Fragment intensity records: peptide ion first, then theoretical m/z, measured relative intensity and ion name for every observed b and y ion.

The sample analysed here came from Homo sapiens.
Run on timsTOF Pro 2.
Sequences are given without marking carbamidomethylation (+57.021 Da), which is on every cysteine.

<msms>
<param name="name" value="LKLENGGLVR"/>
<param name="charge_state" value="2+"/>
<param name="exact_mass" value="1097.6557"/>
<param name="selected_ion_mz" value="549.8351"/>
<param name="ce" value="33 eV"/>
<mz>242.186 444.293 484.313 501.314 598.356 615.357 655.377 744.400 825.483 857.484 924.551 985.579</mz>
<relInt>476 111 83 166 93 427 149 516 69 999 136 178</relInt>
<assignment>"b2+" "y4+" "b4+" "y5+" "b5+" "y6+" "b6+" "y7+" "b8+" "y8+" "b9+" "y9+"</assignment>
</msms>

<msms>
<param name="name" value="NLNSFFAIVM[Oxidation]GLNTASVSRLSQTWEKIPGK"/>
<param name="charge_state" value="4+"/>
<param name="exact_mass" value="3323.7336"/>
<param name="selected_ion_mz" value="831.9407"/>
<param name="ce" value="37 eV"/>
<mz>765.425 944.518 1001.539 1058.081 1160.110 1210.593 1538.767</mz>
<relInt>999 413 760 664 565 447 834</relInt>
<assignment>"y13++" "y17++" "y18++" "y19++" "y21++" "b11+" "b14+"</assignment>
</msms>

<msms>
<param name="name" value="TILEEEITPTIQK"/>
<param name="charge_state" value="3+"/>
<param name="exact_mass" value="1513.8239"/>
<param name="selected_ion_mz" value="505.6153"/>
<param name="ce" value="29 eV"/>
<mz>215.139 293.682 328.223 388.255 457.266 489.303 586.308 586.356 687.404 715.351 800.488 828.435 1058.573 1187.615</mz>
<relInt>409 422 272 257 216 371 359 999 546 315 244 468 145 104</relInt>
<assignment>"b2+" "y5++" "b3+" "y3+" "b4+" "y4+" "b5+" "y5+" "y6+" "b6+" "y7+" "b7+" "y9+" "y10+"</assignment>
</msms>

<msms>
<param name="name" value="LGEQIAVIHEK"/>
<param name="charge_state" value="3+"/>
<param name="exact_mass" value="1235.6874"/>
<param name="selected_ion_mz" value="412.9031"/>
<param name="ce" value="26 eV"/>
<mz>413.214 428.214 469.277 526.298 541.298 612.335 625.367 696.404 809.488</mz>
<relInt>778 300 831 999 594 536 831 515 962</relInt>
<assignment>"y3+" "b4+" "y8++" "y4+" "b5+" "b6+" "y5+" "y6+" "y7+"</assignment>
</msms>

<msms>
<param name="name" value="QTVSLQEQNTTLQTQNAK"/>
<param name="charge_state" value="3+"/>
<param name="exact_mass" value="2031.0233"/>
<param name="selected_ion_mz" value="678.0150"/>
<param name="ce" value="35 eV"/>
<mz>329.182 332.193 345.182 460.251 529.298 561.299 657.357 688.344 689.358 786.399 802.442 903.489 914.458 952.490 1004.537 1028.501 1118.580 1230.596</mz>
<relInt>697 674 908 243 999 884 536 688 921 426 633 554 156 486 417 431 417 536</relInt>
<assignment>"b3+" "y3+" "y6++" "y4+" "b5+" "y5+" "b6+" "y12++" "y6+" "b7+" "y7+" "y8+" "b8+" "y17++" "y9+" "b9+" "y10+" "b11+"</assignment>
</msms>